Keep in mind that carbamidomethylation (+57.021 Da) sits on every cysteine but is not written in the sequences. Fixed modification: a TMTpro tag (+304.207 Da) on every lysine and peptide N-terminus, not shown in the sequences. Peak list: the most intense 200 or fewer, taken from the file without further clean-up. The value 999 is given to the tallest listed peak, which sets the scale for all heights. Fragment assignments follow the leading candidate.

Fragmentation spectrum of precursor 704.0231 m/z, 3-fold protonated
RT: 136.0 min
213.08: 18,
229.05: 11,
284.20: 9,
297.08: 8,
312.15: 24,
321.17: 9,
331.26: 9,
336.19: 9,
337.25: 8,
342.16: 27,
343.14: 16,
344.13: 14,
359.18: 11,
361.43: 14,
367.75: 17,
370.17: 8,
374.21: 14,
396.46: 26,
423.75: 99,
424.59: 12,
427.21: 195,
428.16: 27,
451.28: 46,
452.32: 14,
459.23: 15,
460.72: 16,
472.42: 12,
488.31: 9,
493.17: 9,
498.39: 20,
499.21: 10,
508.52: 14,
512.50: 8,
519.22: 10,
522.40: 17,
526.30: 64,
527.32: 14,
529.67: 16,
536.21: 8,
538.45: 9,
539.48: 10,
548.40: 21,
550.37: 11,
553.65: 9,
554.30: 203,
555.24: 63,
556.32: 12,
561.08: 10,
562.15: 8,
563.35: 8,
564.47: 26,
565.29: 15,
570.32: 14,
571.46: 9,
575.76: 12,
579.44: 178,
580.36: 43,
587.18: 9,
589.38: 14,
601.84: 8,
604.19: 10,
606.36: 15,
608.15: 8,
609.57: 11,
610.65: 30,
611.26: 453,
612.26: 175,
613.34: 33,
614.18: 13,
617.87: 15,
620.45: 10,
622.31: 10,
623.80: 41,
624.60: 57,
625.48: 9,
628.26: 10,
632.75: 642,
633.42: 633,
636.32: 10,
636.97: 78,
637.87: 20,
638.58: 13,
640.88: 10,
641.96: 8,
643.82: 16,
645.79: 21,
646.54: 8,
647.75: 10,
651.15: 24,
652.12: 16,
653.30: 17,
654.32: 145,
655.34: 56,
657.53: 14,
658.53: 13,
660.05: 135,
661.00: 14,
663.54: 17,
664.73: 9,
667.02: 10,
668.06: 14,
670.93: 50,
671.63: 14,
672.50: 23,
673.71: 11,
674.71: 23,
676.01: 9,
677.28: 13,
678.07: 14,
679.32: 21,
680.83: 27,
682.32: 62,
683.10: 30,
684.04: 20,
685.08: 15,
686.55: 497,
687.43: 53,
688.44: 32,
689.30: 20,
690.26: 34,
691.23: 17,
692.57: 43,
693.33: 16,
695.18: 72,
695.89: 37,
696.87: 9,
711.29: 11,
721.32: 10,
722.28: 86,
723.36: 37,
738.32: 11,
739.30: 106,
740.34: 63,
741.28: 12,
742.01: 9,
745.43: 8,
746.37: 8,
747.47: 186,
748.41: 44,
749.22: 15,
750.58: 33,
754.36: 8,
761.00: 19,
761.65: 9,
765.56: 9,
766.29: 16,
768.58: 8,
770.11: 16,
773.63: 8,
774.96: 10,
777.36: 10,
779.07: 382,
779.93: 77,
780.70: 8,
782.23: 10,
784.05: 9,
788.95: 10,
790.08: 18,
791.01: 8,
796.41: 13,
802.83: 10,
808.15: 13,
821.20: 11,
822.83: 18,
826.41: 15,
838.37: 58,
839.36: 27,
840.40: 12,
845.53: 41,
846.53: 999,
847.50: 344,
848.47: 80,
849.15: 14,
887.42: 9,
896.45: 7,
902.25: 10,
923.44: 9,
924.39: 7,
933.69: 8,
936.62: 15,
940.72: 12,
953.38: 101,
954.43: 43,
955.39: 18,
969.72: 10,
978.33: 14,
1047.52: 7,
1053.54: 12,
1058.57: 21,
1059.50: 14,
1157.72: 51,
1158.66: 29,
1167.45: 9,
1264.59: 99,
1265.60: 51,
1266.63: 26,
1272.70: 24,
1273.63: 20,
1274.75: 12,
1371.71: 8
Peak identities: 342.16 is y2, 423.75 is b5^2, 554.30 is y4, 555.24 is y4 13C, 579.44 is b8^2, 611.26 is y5, 612.26 is y5 13C, 632.75 is y11^2, 636.97 is b9^2, 682.32 is y12^2, 686.55 is b10^2, 722.28 is y6-17, 723.36 is y6-17 13C, 739.30 is y6, 740.34 is y6 13C, 747.47 is b4, 748.41 is b4 13C, 750.58 is b11^2, 779.07 is b12^2, 838.37 is y7, 839.36 is y7 13C, 846.53 is b5, 847.50 is b5 13C, 953.38 is y8, 954.43 is y8 13C, 1058.57 is b7, 1059.50 is b7 13C, 1157.72 is b8, 1158.66 is b8 13C, 1264.59 is y11, 1265.60 is y11 13C, 1272.70 is b9, 1273.63 is b9 13C
Candidate: VDIDVPDVDVQGPDWH
Certainty: 99%
Mods: only the fixed ones | Formula: C88[13C]7H141N21[15N]2O31 | Monoisotopic mass: 2109.0339 Da | Intensity explained: 58% | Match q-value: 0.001 | Protein: Neuroblast differentiation-associated protein AHNAK (AHNAK, Q09666) | Protein's organism: Homo sapiens | Termini: one end was not made by the enzyme

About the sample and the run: Source organism: Homo sapiens. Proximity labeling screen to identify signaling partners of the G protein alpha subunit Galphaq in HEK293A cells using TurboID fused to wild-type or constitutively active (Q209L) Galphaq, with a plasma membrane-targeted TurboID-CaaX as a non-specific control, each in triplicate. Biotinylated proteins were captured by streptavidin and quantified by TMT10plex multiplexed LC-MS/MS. Sample conditions: strain: HEK293A; material: cells; extract: streptavidin pulldown of biotinylated proteins; multiplexed conditions: Galphaq(Q209L)-TurboID, Galphaq(wild type)-TurboID, TurboID-CaaX control. Digestion enzyme: trypsin. Setup: Orbitrap Fusion, CID. Fragment tolerance: 0.5 m/z.